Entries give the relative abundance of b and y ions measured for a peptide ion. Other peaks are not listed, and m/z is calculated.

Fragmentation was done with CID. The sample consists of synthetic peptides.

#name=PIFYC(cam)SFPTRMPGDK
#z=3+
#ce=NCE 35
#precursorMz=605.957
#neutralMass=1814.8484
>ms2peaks
211.144 (29) (b2)
262.140 (2) (y2)
274.131 (1) (y5^2)
319.161 (1) (y3)
352.181 (1) (y6^2)
358.213 (13) (b3)
416.214 (10) (y4)
451.232 (21) (y8^2)
521.276 (9) (b4)
524.766 (9) (y9^2)
547.254 (5) (y5)
568.282 (15) (y10^2)
635.308 (4) (b10^2)
648.297 (46) (y11^2)
681.307 (3) (b5)
700.828 (3) (b11^2)
703.356 (2) (y6)
729.829 (70) (y12^2)
749.354 (2) (b12^2)
768.339 (7) (b6)
777.865 (5) (b13^2)
835.379 (29) (b14^2)
859.905 (100) (y14^2)
901.456 (22) (y8)
915.407 (4) (b7)
1012.460 (1) (b8)
1048.524 (3) (y9)
1113.507 (1) (b9)
1135.556 (2) (y10)
1269.609 (1) (b10)
1295.587 (1) (y11)
1400.649 (1) (b11)
//

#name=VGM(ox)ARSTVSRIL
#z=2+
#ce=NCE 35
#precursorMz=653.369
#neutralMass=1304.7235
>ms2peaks
245.186 (1) (y2)
304.133 (1) (b3)
360.179 (2) (b7^2)
375.170 (1) (b4)
401.287 (1) (y3)
453.229 (1) (b9^2)
466.288 (1) (y8^2)
488.319 (2) (y4)
501.806 (1) (y9^2)
531.271 (8) (b5)
531.280 (8) (b10^2)
575.324 (4) (y10^2)
587.822 (100) (b11^2)
618.303 (1) (b6)
688.435 (1) (y6)
719.350 (1) (b7)
775.467 (2) (y7)
818.419 (1) (b8)
905.451 (1) (b9)
931.568 (2) (y8)
1061.552 (2) (b10)
1174.636 (2) (b11)
//

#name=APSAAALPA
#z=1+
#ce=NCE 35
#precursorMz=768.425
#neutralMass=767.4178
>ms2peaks
256.129 (1) (b3)
300.192 (1) (y3)
327.166 (3) (b4)
371.229 (1) (y4)
398.203 (7) (b5)
442.266 (1) (y5)
469.241 (9) (b6)
513.303 (1) (y6)
582.325 (100) (b7)
600.335 (1) (y7)
679.377 (2) (b8)
697.388 (1) (y8)
//

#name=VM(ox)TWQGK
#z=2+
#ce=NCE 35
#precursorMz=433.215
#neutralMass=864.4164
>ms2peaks
147.113 (1) (y1)
204.134 (6) (y2)
247.111 (16) (b2)
310.164 (1) (y5^2)
332.193 (3) (y3)
348.159 (6) (b3)
383.681 (9) (y6^2)
518.272 (12) (y4)
534.238 (2) (b4)
619.320 (100) (y5)
662.297 (4) (b5)
719.318 (2) (b6)
766.355 (11) (y6)
//

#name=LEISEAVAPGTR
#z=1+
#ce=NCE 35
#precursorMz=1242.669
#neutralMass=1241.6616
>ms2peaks
356.218 (1) (b3)
430.241 (13) (y4)
443.250 (1) (b4)
501.278 (5) (y5)
572.293 (1) (b5)
600.346 (3) (y6)
643.330 (2) (b6)
671.383 (50) (y7)
742.398 (2) (b7)
800.426 (3) (y8)
813.435 (2) (b8)
887.458 (5) (y9)
910.488 (1) (b9)
967.509 (1) (b10)
1000.542 (100) (y10)
1068.557 (1) (b11)
1129.585 (2) (y11)
//

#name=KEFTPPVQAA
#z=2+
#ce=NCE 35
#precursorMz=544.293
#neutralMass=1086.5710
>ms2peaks
161.092 (3) (y2)
258.145 (1) (b2)
289.151 (8) (y3)
302.160 (1) (b5^2)
350.687 (1) (b6^2)
388.219 (2) (y4)
400.221 (2) (b7^2)
405.213 (5) (b3)
464.250 (14) (b8^2)
485.272 (7) (y5)
499.769 (100) (b9^2)
506.261 (56) (b4)
582.325 (54) (y6)
603.314 (3) (b5)
683.372 (6) (y7)
700.366 (3) (b6)
799.435 (24) (b7)
830.441 (1) (y8)
927.493 (24) (b8)
959.483 (1) (y9)
998.531 (1) (b9)
//

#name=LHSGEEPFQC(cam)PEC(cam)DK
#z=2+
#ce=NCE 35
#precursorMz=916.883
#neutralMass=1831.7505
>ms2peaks
262.140 (1) (y2)
338.182 (4) (b3)
395.204 (1) (b4)
422.170 (7) (y3)
449.209 (1) (b8^2)
513.238 (1) (b9^2)
524.246 (7) (b5)
542.215 (1) (y8^2)
551.213 (1) (y4)
590.742 (2) (y9^2)
648.266 (41) (y5)
653.289 (37) (b6)
655.263 (3) (y10^2)
706.301 (1) (b12^2)
719.784 (1) (y11^2)
748.295 (1) (y12^2)
750.342 (2) (b7)
786.316 (2) (b13^2)
791.811 (14) (y13^2)
808.296 (32) (y6)
843.830 (9) (b14^2)
860.341 (27) (y14^2)
897.410 (10) (b8)
936.355 (6) (y7)
1025.469 (30) (b9)
1083.423 (3) (y8)
1180.476 (100) (y9)
1185.499 (36) (b10)
1282.552 (1) (b11)
1309.519 (20) (y10)
1411.595 (10) (b12)
1438.561 (4) (y11)
1495.583 (33) (y12)
1571.625 (3) (b13)
1582.615 (71) (y13)
1686.652 (5) (b14)
1719.674 (1) (y14)
//

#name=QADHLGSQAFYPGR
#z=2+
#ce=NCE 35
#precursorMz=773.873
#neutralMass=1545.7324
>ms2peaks
232.140 (1) (y2)
315.130 (1) (b3)
329.193 (74) (y3)
355.167 (1) (b7^2)
419.196 (1) (b8^2)
452.189 (4) (b4)
463.230 (1) (y8^2)
491.741 (1) (y9^2)
492.257 (63) (y4)
528.249 (1) (b10^2)
548.283 (26) (y10^2)
565.273 (23) (b5)
616.812 (26) (y11^2)
622.294 (6) (b6)
639.325 (20) (y5)
658.307 (1) (b12^2)
674.326 (26) (y12^2)
709.326 (7) (b7)
710.362 (32) (y6)
837.385 (6) (b8)
838.421 (13) (y7)
908.422 (8) (b9)
925.453 (17) (y8)
982.474 (100) (y9)
1055.490 (23) (b10)
1095.558 (30) (y10)
1218.554 (39) (b11)
1232.617 (12) (y11)
1315.607 (1) (b12)
1347.644 (3) (y12)
1372.628 (2) (b13)
1418.681 (1) (y13)
//

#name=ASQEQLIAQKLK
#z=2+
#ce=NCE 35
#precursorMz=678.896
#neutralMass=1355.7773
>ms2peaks
260.197 (11) (y2)
287.135 (3) (b3)
388.292 (19) (y3)
407.281 (1) (y7^2)
416.178 (11) (b4)
471.311 (2) (y8^2)
516.350 (21) (y4)
535.832 (9) (y9^2)
544.236 (10) (b5)
549.301 (2) (b10^2)
587.388 (100) (y5)
599.861 (35) (y10^2)
605.843 (4) (b11^2)
643.377 (36) (y11^2)
657.320 (27) (b6)
700.472 (63) (y6)
770.404 (27) (b7)
813.556 (48) (y7)
841.441 (14) (b8)
941.614 (45) (y8)
969.500 (14) (b9)
1070.657 (29) (y9)
1097.595 (7) (b10)
1198.715 (2) (y10)
1210.679 (36) (b11)
//

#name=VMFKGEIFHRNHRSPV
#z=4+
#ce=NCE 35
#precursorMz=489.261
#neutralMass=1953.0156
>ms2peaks
199.115 (1) (y5^3)
215.139 (1) (y2)
231.116 (2) (b2)
237.130 (1) (y6^3)
253.643 (1) (b4^2)
282.154 (1) (b5^2)
289.163 (1) (y7^3)
298.169 (1) (y5^2)
302.171 (1) (y3)
334.850 (1) (y8^3)
346.675 (1) (b6^2)
355.191 (1) (y6^2)
378.185 (1) (b3)
383.872 (2) (y9^3)
403.217 (1) (b7^2)
421.567 (4) (y10^3)
433.241 (1) (y7^2)
458.272 (1) (y4)
464.581 (6) (y11^3)
476.752 (1) (b8^2)
483.588 (1) (y12^3)
499.591 (1) (b12^3)
501.771 (6) (y8^2)
506.280 (1) (b4)
526.287 (7) (y13^3)
545.281 (1) (b9^2)
551.625 (1) (b13^3)
575.305 (100) (y9^2)
575.310 (100) (y14^3)
580.635 (1) (b14^3)
595.331 (1) (y5)
612.986 (1) (b15^3)
623.332 (1) (b10^2)
631.847 (2) (y10^2)
680.353 (1) (b11^2)
692.344 (2) (b6)
696.368 (1) (y11^2)
709.374 (1) (y6)
724.879 (9) (y12^2)
748.883 (1) (b12^2)
788.926 (2) (y13^2)
805.428 (1) (b7)
862.461 (1) (y14^2)
865.475 (1) (y7)
870.449 (1) (b14^2)
927.981 (1) (y15^2)
952.496 (1) (b8)
//

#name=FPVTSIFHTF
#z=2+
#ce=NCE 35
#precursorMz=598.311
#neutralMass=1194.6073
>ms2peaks
245.128 (19) (b2)
267.134 (12) (y2)
332.676 (1) (y5^2)
344.197 (16) (b3)
376.192 (1) (y6^2)
404.193 (9) (y3)
426.716 (1) (y7^2)
445.245 (10) (b4)
465.248 (16) (b8^2)
476.250 (3) (y8^2)
515.771 (100) (b9^2)
524.777 (71) (y9^2)
532.277 (2) (b5)
551.261 (14) (y4)
645.361 (7) (b6)
664.345 (8) (y5)
751.377 (24) (y6)
792.429 (5) (b7)
852.425 (51) (y7)
929.488 (18) (b8)
951.493 (34) (y8)
1030.536 (3) (b9)
1048.546 (6) (y9)
//